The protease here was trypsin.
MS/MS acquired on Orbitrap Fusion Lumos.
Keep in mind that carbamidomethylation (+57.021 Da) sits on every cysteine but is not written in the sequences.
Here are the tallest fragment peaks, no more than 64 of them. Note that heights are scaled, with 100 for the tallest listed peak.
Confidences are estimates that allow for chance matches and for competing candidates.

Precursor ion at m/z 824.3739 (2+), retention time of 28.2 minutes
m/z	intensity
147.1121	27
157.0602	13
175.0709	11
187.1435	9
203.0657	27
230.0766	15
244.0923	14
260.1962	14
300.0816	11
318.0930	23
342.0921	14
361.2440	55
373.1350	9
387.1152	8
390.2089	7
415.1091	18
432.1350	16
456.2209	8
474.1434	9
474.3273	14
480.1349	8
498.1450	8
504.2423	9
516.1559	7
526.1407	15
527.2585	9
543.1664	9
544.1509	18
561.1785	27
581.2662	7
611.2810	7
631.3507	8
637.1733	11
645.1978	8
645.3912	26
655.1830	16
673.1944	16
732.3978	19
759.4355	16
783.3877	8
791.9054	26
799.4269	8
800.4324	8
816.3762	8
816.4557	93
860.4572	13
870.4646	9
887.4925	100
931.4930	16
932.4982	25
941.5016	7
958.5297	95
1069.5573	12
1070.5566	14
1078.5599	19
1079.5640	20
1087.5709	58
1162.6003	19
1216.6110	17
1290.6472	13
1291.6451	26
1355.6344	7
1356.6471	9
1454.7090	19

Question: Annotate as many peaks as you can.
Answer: [(147.1121, "y1"), (175.0709, "a2"), (203.0657, "b2"), (230.0766, "internal DN"), (244.0923, "internal NE"), (260.1962, "y2"), (300.0816, "b3-18"), (318.0930, "b3"), (361.2440, "y3"), (373.1350, "internal NEE"), (415.1091, "b4-17"), (432.1350, "b4"), (474.1434, "internal DDNE"), (474.3273, "y4"), (543.1664, "b5-18"), (544.1509, "b5-17"), (561.1785, "b5"), (645.3912, "y6"), (673.1944, "b6-17"), (759.4355, "y7"), (799.4269, "y8-17"), (816.4557, "y8"), (870.4646, "y9-17"), (887.4925, "y9"), (941.5016, "y10-17"), (958.5297, "y10"), (1069.5573, "y11-18"), (1070.5566, "y11-18+i"), (1087.5709, "y11"), (1216.6110, "y12")]

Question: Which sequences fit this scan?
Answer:
- SDDNEEAAGNGNITLK, 99%

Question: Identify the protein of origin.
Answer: Hypothetical lipoprotein (Fjoh_5006, A5F9W8), residues 23 to 38.

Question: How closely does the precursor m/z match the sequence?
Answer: The computed m/z is 824.3765; the error is therefore -3.1 ppm.